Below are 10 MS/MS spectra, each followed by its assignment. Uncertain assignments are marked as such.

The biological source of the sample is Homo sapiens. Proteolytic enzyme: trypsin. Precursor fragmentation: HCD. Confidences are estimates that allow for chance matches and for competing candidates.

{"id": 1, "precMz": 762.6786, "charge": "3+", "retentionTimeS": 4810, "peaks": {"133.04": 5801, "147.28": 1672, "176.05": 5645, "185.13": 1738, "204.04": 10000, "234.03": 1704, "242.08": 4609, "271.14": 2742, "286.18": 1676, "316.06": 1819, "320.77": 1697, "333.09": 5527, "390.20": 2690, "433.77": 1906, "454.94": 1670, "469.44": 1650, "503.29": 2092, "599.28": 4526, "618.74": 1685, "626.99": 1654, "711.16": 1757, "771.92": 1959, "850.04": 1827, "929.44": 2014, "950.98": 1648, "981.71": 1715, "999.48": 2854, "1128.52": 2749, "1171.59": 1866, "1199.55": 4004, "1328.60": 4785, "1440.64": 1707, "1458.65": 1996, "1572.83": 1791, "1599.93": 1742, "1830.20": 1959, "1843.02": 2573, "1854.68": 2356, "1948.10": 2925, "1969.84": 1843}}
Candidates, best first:
1) [+43.0058]-C[+57.0215]ELQAALEEAEASLEHEEGK (0.65)
2) [+43.0058]-C[+57.0215]EIQAALEEAEASLEHEEGK (0.25)
Interpreted peaks, assuming the first:
599.28: y5
999.48: y9
1128.52: y10
1199.55: y11
1328.60: y12
204.04: b1
333.09: b2
176.05: a1
271.14: int(QAA)
133.04: imm C(cam)

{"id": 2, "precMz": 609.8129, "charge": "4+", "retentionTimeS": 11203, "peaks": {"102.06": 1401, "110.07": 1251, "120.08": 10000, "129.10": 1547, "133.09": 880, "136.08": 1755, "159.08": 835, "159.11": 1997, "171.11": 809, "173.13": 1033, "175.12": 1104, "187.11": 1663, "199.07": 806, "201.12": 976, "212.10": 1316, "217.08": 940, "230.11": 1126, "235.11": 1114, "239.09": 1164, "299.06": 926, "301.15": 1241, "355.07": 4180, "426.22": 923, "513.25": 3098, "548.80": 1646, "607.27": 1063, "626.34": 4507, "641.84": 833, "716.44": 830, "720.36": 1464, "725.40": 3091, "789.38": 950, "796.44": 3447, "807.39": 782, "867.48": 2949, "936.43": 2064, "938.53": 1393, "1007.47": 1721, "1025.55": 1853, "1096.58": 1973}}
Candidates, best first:
1) KN[+0.9840]FESLSEAFSVASAAAVLSHNR (0.99)
Elemental formula: C106H166N30O36 | Share of listed intensity explained: 83% | Stretches of unproven order: K1-S5, S11-V12, S14-A15, H21-N22
Interpreted peaks:
175.12: y1
426.22: y3
513.25: y4
626.34: y5
725.40: y6
796.44: y7
867.48: y8
1025.55: y10
1096.58: y11
548.80: y11^2
641.84: y13^2
607.27: b5
720.36: b6
807.39: b7
936.43: b8
1007.47: b9
789.38: b7-18
159.08: int(AS)
159.11: int(SV-28)
171.11: int(VA)
173.13: int(SL-28)
187.11: int(SV)
199.07: int(ES-18)
201.12: int(SL)
212.10: int(ASA-18)
217.08: int(ES)
230.11: int(ASA)
235.11: int(FS)
301.15: int(ASAA)
102.06: imm E
110.07: imm H
120.08: imm F

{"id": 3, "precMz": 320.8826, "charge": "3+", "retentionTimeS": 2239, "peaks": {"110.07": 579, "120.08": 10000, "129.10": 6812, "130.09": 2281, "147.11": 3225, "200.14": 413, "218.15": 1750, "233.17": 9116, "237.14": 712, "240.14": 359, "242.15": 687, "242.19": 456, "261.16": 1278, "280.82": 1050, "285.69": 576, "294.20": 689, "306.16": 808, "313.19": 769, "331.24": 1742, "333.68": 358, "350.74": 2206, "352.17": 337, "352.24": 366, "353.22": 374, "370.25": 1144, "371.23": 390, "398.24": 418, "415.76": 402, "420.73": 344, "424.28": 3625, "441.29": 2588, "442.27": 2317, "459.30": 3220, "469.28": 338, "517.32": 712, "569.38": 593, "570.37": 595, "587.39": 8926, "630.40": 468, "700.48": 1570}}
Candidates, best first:
1) IFIKQLAK (0.99)
Elemental formula: C47H81N11O10 | Share of listed intensity explained: 91% | Stretches of unproven order: none
Interpreted peaks:
147.11: y1
218.15: y2
331.24: y3
459.30: y4
587.39: y5
294.20: y5^2
700.48: y6
350.74: y6^2
424.28: y7^2
261.16: b2
630.40: b5
129.10: y1-18
130.09: y1-17
200.14: y2-18
441.29: y4-18
442.27: y4-17
570.37: y5-17
285.69: y5-17^2
415.76: y7-17^2
233.17: a2
242.15: int(QL)
242.19: int(IK)
313.19: int(QLA)
370.25: int(IKQ)
517.32: int(FIKQ)
120.08: imm F

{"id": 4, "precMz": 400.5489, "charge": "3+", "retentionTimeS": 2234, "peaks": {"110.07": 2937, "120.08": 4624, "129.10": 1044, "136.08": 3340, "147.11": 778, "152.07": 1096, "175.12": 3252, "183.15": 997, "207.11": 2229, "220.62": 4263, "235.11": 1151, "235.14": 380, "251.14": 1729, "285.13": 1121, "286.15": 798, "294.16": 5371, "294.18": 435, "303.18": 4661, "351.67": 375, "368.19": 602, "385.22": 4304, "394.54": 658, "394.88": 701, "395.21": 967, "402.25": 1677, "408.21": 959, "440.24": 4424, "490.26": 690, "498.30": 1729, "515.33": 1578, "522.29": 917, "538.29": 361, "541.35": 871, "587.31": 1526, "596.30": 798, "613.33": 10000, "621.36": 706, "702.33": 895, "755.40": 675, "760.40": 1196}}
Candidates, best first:
1) RLDLDFHQR (0.99)
Elemental formula: C52H82N18O15 | Share of listed intensity explained: 72% | Stretches of unproven order: R1-D3
Interpreted peaks:
175.12: y1
303.18: y2
440.24: y3
220.62: y3^2
587.31: y4
294.16: y4^2
702.33: y5
351.67: y5^2
408.21: y6^2
385.22: b3
498.30: b4
613.33: b5
760.40: b6
368.19: b3-17
596.30: b5-17
394.54: precursor-18^3
394.88: precursor-17^3
285.13: int(FH)
110.07: imm H
120.08: imm F
395.21: precursor-17^3 13C

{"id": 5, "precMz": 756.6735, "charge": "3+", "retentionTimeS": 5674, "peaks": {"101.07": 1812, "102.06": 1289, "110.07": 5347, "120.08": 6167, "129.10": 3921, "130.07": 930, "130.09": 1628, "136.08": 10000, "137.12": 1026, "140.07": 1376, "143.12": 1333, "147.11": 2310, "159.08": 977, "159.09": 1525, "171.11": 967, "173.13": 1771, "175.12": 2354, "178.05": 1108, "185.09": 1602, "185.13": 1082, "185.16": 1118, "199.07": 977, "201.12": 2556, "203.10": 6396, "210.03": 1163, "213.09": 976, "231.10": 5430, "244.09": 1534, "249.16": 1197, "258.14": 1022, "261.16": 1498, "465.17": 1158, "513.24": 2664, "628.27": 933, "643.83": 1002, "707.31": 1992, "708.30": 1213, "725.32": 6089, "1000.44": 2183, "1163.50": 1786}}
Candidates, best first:
1) TEAGFSGIQDVYSSTPN[+0.9840]HDNK (0.90)
Elemental formula: C96H142N26O38 | Share of listed intensity explained: 76% | Stretches of unproven order: T1-E2, A3-V11, S13-T15, H18-D19
Interpreted peaks:
147.11: y1
261.16: y2
513.24: y4
628.27: y5
725.32: y6
1000.44: y9
1163.50: y10
231.10: b2
129.10: y1-18
130.09: y1-17
707.31: y6-18
708.30: y6-17
213.09: b2-18
203.10: a2
143.12: int(GI-28)
171.11: int(GI)
244.09: int(QD)
258.14: int(SGI)
465.17: int(PN[+0.9840]HD)
101.07: imm Q
102.06: imm E
110.07: imm H
120.08: imm F
136.08: imm Y

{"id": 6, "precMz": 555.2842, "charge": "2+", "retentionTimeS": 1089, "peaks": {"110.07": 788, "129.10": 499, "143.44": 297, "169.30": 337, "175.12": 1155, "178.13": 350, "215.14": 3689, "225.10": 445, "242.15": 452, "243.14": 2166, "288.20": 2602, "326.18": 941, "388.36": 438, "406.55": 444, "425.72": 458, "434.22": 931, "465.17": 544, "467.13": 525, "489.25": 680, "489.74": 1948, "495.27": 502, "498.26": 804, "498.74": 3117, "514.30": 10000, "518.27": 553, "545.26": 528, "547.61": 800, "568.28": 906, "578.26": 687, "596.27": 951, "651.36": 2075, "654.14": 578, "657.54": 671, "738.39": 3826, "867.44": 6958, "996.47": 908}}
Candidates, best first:
1) IQ[+0.9840]ESHPELR (0.99)
Elemental formula: C47H76N14O17 | Share of listed intensity explained: 82% | Stretches of unproven order: P6-E7
Interpreted peaks:
175.12: y1
288.20: y2
514.30: y4
651.36: y5
326.18: y5^2
738.39: y6
867.44: y7
434.22: y7^2
996.47: y8
498.74: y8^2
243.14: b2
596.27: b5
489.74: y8-18^2
578.26: b5-18
215.14: a2
568.28: a5
225.10: int(SH)
110.07: imm H

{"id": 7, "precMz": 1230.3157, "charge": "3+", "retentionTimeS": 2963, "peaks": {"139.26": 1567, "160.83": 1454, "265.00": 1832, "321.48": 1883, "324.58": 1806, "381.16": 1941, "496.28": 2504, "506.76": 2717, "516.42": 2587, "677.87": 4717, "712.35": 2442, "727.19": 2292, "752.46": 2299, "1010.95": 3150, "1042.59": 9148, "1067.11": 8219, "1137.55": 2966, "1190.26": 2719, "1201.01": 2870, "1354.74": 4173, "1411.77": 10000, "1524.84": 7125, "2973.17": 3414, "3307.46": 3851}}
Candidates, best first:
1) NVIATETSYVTGSTMPPTTVILGPSQPQSLIVTER as its M+1 isotope (0.60)
Interpreted peaks:
1042.59: y9
1354.74: y12
677.87: y12^2
1411.77: y13
1524.84: y14
1067.11: y20^2
712.35: b7-17
496.28: int(PPTTV)

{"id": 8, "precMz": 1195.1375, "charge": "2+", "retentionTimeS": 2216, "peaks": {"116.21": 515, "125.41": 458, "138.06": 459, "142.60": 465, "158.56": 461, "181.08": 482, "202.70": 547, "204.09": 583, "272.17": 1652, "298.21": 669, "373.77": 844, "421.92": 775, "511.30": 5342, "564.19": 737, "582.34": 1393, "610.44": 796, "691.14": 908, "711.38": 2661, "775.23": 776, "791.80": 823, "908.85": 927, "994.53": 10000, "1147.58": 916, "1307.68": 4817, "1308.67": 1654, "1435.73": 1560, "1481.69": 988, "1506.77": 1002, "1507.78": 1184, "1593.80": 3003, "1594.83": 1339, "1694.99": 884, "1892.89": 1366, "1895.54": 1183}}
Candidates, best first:
1) ILAAQGQLSAQGGAQPSVEAPAAPR as its M+1 isotope (0.90)
Elemental formula: C102H170N32O34 | Share of listed intensity explained: 64% | Stretches of unproven order: I1-A3, A4-L8, G12-Q15, P16-V18, P21-A23, P24-R25
Interpreted peaks:
272.17: y2
511.30: y5
582.34: y6
711.38: y7
994.53: y10
1307.68: y14
1435.73: y15
1506.77: y16
1593.80: y17
298.21: b3
1507.78: y16 13C

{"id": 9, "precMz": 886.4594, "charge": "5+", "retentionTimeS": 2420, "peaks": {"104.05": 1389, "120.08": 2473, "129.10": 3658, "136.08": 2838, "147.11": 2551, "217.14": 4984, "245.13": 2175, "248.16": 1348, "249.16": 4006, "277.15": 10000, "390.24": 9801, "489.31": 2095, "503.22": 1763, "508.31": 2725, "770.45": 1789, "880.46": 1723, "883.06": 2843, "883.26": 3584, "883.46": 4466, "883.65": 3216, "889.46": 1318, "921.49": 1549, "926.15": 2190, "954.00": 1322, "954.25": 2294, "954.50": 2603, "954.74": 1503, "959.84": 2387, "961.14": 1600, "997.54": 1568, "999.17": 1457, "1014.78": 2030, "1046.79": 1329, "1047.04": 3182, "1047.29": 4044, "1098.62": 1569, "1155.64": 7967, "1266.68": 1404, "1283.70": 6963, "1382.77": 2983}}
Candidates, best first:
1) MLEEIMKYEASILTHDSSIRYLQEIYNSNNQKIVNLK (0.60)
Interpreted peaks:
147.11: y1
880.46: y22^3
926.15: y23^3
959.84: y24^3
997.54: y25^3
245.13: b2
503.22: b4
961.14: b24^3
129.10: y1-18
217.14: a2
883.06: precursor-17^5
104.05: imm M
136.08: imm Y
883.26: precursor-17^5 13C
883.46: precursor-17^5 13C2
883.65: precursor-17^5 13C3

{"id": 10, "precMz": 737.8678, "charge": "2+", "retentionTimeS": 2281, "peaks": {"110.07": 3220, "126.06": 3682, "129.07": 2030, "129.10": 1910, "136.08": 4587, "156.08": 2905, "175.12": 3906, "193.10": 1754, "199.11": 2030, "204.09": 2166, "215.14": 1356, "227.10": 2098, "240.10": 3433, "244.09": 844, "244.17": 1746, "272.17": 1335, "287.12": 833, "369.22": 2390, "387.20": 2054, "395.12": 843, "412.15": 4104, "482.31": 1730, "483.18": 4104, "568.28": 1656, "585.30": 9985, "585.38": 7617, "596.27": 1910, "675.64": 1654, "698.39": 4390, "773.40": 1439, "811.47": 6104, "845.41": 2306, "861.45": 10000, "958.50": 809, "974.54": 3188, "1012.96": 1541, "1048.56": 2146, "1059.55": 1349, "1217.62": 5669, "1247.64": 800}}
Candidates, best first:
1) EQN[+0.9840]GAIYLPTPDR (0.99)
Elemental formula: C64H99N17O23 | Share of listed intensity explained: 54% | Stretches of unproven order: E1-Q2, N3-A5, P9-T10, P11-D12
Interpreted peaks:
175.12: y1
387.20: y3
585.30: y5
698.39: y6
861.45: y7
974.54: y8
1217.62: y11
568.28: y5-17
240.10: b2-18
412.15: b4-18
483.18: b5-18
596.27: b6-18
129.07: int(GA)
199.11: int(PT)
244.09: int(QN[+0.9840])
136.08: imm Y